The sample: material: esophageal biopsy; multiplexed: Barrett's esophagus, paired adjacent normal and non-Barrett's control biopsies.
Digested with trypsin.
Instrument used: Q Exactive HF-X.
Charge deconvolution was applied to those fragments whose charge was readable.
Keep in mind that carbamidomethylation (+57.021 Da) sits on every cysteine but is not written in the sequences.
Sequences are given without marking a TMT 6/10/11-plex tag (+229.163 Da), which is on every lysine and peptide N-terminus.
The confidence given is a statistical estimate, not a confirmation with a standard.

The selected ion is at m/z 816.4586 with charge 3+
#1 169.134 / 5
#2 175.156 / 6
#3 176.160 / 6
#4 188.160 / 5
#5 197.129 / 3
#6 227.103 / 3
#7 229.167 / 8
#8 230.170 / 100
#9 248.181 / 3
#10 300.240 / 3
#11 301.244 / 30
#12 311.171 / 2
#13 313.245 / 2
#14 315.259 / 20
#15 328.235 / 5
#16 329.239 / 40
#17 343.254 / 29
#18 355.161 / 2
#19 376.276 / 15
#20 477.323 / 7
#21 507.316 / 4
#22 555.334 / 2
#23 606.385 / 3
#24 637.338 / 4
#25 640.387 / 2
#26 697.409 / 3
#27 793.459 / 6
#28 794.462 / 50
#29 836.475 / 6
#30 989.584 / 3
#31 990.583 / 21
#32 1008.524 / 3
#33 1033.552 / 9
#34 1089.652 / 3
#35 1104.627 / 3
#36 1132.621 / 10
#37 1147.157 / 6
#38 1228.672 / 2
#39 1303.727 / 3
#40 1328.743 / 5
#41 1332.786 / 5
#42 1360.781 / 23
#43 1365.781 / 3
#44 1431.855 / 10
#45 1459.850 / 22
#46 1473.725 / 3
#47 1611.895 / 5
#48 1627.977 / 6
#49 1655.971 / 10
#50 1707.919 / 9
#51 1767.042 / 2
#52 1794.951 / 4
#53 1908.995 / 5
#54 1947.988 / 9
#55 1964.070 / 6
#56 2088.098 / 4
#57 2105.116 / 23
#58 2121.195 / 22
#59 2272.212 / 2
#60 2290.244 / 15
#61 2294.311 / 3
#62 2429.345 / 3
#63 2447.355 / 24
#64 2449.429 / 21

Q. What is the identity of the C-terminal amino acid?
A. Lysine (K).

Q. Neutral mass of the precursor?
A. Applying (m/z − 1.00728) × 3 yields 2446.354 Da.

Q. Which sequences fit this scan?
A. LPVNSPMNKGDTEVMK
Estimated confidence: very strong, 99%
Alternative assignments: none

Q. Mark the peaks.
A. {"376.28": "y1", "507.32": "y2", "606.39": "y3", "836.48": "y5", "1008.52": "y7", "1365.78": "y8", "1707.92": "y11", "1794.95": "y12", "1909.00": "y13", "2105.12": "y15", "343.25": "b1", "1611.90": "b11", "2088.10": "y15-NH3", "315.26": "a1", "2447.36": "p", "230.17": "intact tag"}

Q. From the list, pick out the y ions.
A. y1, y2, y3, y5, y7, y8, y11, y12, y13 and y15.

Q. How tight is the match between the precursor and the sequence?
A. The calculated m/z equals 816.4584; accordingly, the error equals +0.3 ppm.

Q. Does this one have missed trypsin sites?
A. 1: after K9.

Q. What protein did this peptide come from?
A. Chromogranin-A (CHGA, P10645), residues 19 to 34.